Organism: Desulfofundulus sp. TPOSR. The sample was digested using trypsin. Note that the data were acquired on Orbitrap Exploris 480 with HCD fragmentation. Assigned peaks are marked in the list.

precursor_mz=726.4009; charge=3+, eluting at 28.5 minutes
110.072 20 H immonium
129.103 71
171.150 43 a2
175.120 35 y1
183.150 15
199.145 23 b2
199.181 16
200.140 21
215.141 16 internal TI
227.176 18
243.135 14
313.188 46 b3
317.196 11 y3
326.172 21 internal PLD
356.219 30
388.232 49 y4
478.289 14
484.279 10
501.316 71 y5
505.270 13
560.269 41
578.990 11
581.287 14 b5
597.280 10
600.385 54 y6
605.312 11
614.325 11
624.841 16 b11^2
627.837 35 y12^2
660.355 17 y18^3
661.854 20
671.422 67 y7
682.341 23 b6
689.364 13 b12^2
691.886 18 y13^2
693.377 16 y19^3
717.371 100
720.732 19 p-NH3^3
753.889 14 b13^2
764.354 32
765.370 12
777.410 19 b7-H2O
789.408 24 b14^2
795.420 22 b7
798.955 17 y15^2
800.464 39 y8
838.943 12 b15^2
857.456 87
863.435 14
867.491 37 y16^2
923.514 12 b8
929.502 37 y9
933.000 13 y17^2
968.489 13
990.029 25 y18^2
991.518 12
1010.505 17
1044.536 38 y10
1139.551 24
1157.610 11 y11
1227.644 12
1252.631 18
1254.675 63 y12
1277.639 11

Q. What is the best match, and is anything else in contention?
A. VVNMHTIKPLDEEAVIAAAR
How sure: high